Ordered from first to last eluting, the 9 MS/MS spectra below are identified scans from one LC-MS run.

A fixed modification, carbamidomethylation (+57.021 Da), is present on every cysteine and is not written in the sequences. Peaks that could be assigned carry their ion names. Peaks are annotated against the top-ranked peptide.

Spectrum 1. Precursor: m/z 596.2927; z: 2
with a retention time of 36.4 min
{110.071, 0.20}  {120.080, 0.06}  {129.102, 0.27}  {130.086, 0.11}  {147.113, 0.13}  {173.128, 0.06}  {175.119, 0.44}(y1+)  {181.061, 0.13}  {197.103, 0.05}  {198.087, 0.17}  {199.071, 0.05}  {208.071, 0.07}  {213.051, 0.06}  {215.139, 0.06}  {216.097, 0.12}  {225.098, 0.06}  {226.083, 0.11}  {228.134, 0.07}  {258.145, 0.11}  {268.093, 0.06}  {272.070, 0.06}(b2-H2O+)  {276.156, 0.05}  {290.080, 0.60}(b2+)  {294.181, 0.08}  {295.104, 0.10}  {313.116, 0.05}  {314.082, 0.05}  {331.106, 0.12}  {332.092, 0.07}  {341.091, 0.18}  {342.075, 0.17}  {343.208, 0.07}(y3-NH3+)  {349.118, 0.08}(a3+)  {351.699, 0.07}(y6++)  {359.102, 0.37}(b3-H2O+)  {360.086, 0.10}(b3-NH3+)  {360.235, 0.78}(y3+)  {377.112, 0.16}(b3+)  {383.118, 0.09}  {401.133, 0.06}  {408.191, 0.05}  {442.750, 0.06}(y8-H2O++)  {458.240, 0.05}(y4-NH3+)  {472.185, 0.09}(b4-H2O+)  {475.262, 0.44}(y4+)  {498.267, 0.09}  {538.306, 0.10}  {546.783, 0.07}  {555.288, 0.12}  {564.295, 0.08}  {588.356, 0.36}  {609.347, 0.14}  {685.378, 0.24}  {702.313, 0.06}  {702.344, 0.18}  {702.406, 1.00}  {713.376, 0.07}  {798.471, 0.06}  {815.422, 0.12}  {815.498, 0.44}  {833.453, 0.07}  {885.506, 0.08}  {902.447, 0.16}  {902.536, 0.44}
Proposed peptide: (+43.01)-N(+0.98)MSLNIDGKR 99%
Elemental formula: C47H82N16O18S; Source protein: GTP-binding protein Di-Ras1 (DIRAS1, O95057); Protein positions: 172-181; Protein's organism: Homo sapiens

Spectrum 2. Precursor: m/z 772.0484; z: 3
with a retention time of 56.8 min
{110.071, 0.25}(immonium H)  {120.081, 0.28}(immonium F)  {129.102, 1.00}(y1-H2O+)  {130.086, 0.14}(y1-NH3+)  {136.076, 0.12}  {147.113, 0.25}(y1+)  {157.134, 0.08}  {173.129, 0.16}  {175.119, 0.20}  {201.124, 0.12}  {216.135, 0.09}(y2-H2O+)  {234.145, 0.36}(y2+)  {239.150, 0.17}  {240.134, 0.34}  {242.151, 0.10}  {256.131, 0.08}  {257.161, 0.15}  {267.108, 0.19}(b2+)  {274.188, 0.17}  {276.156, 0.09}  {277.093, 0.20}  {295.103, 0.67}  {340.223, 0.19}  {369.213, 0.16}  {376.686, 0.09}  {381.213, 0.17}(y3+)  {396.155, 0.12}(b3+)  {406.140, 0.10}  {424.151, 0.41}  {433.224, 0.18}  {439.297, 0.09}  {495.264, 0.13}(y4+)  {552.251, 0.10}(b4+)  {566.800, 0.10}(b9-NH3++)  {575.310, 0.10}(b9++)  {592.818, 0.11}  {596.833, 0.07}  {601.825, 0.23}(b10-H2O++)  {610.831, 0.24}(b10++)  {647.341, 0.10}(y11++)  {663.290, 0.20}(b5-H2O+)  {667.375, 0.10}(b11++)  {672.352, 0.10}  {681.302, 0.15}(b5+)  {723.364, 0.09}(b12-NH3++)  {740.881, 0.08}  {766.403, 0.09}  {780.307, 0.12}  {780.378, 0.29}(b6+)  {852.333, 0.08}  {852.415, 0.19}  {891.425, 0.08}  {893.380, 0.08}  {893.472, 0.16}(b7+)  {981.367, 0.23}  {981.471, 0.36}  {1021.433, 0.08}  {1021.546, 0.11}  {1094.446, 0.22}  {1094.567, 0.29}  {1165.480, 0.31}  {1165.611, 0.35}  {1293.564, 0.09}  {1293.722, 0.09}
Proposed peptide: EHEREVLQKALEENNNFSK 90%
Elemental formula: C98H156N30O35; Source protein: Stathmin-2 (STMN2, Q93045); Protein positions: 111-129; Protein's organism: Homo sapiens

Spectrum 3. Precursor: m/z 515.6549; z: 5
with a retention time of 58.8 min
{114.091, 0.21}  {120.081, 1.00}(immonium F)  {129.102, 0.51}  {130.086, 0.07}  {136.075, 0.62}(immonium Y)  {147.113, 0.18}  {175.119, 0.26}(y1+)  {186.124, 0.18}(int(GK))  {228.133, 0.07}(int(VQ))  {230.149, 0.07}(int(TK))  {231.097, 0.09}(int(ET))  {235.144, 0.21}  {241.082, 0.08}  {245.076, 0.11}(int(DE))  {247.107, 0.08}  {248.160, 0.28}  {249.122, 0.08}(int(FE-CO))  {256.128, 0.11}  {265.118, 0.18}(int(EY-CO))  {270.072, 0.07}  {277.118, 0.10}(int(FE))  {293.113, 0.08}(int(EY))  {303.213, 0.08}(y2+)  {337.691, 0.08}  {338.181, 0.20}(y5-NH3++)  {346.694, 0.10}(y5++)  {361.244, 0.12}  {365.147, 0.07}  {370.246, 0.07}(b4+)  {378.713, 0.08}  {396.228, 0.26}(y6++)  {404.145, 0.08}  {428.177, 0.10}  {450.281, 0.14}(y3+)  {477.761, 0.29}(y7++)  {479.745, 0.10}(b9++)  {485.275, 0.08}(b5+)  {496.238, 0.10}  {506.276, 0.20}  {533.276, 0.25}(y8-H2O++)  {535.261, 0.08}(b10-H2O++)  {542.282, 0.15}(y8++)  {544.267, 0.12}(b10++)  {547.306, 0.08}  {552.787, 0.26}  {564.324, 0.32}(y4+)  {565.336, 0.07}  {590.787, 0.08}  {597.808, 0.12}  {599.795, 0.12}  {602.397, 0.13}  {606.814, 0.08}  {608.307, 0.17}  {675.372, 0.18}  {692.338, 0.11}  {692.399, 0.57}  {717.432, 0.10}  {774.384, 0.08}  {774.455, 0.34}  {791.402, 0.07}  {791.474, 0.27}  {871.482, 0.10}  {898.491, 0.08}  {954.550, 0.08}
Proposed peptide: LGKADETKDEQFEEYVQNFKR 99%
Elemental formula: C113H172N30O39; Source protein: Amphiphysin (AMPH, P49418); Protein positions: 28-48; Protein's organism: Homo sapiens

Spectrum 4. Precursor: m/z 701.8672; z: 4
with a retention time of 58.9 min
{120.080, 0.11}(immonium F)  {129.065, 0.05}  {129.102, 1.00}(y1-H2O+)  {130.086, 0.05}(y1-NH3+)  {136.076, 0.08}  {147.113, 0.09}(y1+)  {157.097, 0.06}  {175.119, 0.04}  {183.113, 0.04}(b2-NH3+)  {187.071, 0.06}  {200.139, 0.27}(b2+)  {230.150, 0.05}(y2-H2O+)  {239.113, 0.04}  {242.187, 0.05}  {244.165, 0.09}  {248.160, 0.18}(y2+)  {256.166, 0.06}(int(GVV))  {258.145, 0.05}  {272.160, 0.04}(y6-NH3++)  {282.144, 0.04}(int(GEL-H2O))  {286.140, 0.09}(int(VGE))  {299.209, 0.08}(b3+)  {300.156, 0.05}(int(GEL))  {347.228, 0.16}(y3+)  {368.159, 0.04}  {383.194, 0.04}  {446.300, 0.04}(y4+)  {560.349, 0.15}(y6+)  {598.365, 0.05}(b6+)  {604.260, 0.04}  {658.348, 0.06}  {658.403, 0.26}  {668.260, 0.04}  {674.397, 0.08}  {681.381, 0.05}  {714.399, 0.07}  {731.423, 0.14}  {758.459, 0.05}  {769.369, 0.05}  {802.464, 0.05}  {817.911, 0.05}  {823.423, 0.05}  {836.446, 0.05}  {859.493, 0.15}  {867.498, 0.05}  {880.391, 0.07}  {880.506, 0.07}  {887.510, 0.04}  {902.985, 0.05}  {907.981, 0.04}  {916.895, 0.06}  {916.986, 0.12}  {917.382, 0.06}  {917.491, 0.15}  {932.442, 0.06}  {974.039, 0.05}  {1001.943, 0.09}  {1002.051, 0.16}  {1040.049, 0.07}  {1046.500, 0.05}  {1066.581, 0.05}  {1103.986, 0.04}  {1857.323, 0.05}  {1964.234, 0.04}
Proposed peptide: AKVGELKDDDFERISELGAGNGGVVTK 90%
Elemental formula: C120H198N34O43; Source protein: Dual specificity mitogen-activated protein kinase kinase 2 (MAP2K2, P36507); Protein positions: 62-88; Protein's organism: Homo sapiens

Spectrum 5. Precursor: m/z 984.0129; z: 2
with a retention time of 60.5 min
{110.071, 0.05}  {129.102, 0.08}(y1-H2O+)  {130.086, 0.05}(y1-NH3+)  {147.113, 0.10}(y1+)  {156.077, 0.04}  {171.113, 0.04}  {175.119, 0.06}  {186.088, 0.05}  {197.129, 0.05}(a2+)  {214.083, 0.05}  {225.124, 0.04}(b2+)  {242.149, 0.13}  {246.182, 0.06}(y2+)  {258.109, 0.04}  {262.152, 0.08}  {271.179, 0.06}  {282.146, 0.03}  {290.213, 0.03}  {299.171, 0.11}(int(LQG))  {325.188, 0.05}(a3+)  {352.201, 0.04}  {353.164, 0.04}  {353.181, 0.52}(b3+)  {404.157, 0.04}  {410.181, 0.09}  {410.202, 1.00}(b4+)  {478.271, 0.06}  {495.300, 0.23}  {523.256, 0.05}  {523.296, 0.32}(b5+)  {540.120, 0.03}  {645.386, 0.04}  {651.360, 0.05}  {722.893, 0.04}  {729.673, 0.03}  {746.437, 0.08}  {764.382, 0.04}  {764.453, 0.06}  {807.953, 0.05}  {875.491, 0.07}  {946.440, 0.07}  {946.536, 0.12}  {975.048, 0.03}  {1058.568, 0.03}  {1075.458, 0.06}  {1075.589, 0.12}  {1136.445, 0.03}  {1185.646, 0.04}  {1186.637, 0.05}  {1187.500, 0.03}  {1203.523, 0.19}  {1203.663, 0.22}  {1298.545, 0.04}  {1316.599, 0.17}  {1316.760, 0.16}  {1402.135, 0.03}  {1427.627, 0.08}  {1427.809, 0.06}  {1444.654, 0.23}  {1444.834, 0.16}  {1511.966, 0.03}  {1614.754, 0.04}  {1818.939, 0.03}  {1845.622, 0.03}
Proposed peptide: (-17.03)-QLQGIQIQEAETRDQVK 90%
Elemental formula: C83H139N25O30; Source protein: Rab GTPase-binding effector protein 1 (RABEP1, Q15276); Protein positions: 542-558; Protein's organism: Homo sapiens

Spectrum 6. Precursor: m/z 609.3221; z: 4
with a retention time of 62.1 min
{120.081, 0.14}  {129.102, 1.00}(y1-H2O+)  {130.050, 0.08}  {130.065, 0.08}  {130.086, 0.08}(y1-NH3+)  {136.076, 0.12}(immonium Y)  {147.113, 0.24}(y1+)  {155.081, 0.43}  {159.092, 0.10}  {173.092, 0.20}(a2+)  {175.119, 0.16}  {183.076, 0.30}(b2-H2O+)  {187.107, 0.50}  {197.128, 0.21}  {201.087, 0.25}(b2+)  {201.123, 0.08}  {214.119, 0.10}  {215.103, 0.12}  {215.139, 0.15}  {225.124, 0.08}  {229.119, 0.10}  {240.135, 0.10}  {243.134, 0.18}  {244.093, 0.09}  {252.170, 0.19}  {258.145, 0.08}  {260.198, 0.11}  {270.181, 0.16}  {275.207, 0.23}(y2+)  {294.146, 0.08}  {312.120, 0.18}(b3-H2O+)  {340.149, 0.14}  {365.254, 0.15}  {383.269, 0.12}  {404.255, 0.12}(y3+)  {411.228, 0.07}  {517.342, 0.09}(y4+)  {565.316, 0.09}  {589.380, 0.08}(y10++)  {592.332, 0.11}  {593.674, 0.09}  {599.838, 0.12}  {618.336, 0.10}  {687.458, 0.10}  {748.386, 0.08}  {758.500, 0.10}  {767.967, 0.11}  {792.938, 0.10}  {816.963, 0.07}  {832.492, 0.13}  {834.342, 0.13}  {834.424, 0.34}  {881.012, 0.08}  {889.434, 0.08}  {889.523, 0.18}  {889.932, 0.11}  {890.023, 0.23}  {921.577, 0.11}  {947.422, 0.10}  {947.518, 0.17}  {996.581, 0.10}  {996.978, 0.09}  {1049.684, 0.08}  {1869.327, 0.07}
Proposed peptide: EAELDVNEELDKKYAGLLEKK 90%
Elemental formula: C107H176N26O38; Source protein: Platelet-activating factor acetylhydrolase IB subunit beta (PAFAH1B1, P43034); Protein positions: 34-54; Protein's organism: Homo sapiens

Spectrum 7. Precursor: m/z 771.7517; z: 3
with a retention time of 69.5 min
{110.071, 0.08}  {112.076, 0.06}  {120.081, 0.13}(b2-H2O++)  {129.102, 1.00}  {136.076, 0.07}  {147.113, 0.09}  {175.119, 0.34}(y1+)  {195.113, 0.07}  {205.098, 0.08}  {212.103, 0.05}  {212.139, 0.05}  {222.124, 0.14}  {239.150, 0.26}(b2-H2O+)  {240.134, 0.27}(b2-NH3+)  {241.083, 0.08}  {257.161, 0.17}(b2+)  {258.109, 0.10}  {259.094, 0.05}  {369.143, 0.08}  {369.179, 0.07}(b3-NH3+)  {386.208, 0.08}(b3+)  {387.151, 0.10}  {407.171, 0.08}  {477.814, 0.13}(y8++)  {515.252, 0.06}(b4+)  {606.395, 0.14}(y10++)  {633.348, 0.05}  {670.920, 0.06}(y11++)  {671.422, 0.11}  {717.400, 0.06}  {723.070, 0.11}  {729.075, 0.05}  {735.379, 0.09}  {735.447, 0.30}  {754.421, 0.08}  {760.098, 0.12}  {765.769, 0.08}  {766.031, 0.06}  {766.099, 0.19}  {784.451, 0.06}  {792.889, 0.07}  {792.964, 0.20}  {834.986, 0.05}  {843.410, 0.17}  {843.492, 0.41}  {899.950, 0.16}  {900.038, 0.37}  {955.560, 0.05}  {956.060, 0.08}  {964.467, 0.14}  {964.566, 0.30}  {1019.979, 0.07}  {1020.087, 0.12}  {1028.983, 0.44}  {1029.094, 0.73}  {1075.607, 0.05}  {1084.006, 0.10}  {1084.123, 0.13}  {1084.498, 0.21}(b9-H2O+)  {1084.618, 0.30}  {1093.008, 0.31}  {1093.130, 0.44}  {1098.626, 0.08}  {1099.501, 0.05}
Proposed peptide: KQEELTDEEKEIINRVIAR 90%
Elemental formula: C98H169N29O35; Source protein: Rabphilin-3A (RPH3A, Q9Y2J0); Protein positions: 46-64; Protein's organism: Homo sapiens

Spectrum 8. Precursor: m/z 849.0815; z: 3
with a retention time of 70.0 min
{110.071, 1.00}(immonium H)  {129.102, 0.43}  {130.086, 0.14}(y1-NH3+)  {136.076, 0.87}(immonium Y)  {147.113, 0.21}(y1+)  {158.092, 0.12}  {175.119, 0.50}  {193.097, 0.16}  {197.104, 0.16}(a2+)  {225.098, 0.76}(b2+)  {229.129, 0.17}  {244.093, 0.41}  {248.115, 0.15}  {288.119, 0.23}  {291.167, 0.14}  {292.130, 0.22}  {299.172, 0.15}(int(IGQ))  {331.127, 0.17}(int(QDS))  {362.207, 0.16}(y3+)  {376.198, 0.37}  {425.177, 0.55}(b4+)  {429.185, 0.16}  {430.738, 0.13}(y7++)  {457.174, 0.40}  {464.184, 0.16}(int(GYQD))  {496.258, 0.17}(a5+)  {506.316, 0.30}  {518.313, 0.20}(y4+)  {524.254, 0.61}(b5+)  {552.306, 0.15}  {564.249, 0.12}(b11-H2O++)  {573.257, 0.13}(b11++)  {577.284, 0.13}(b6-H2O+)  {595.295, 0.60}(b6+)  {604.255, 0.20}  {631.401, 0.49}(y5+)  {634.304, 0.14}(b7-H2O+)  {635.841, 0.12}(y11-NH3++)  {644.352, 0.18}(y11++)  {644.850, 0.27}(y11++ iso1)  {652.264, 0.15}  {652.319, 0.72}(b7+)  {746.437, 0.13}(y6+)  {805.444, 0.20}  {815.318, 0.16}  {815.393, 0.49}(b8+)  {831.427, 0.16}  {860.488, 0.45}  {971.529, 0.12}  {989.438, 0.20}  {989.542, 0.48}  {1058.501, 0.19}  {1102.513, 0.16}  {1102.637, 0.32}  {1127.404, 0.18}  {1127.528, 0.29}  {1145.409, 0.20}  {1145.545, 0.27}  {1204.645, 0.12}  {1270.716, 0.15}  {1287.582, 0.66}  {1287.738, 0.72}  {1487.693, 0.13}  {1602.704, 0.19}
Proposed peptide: HSAEVAGYQDSIGQLENDLRNTK 90%
Elemental formula: C106H169N33O40; Source protein: Alpha-internexin (INA, Q16352); Protein positions: 347-369; Protein's organism: Homo sapiens

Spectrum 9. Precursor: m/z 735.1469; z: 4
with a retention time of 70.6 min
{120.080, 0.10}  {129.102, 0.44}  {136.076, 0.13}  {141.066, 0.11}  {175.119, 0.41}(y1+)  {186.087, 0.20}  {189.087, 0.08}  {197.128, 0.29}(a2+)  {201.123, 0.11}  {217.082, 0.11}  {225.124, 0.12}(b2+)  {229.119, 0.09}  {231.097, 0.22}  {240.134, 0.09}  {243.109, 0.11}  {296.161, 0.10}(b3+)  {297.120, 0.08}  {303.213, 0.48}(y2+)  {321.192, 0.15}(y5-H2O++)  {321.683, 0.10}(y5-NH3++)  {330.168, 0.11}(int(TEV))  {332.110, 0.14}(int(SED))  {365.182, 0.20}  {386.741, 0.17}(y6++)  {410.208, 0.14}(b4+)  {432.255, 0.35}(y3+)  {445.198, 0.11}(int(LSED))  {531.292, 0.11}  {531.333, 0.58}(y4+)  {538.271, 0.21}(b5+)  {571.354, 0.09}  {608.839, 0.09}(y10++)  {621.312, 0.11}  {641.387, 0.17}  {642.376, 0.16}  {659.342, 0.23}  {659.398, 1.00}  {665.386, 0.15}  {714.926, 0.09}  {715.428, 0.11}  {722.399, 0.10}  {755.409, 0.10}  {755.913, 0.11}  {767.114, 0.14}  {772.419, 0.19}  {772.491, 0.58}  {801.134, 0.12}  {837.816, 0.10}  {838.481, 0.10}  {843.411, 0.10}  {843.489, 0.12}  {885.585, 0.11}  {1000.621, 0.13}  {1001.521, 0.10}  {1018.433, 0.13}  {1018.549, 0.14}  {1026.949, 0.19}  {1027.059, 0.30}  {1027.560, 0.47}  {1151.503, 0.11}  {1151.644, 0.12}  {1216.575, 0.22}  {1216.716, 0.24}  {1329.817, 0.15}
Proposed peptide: (-17.03)-QLANQTVGRAEKTEVLSEDLLQVEKR 90%
Elemental formula: C125H213N37O44; Source protein: Rho GTPase-activating protein 44 (ARHGAP44, Q17R89); Protein positions: 10-35; Protein's organism: Homo sapiens

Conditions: Species sampled: Homo sapiens. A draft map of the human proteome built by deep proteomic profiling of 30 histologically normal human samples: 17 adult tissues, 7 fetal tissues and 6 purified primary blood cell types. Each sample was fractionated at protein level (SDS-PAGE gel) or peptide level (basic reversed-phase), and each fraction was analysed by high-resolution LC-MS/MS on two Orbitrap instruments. Conditions of this sample: clinical group: histologically normal; time: adult; material: frontal cortex; extract: basic reversed-phase peptide fractionation; method: basic reversed-phase fractionation, LTQ Orbitrap Elite; fraction: 21. The digestion used trypsin. Fragmentation by HCD.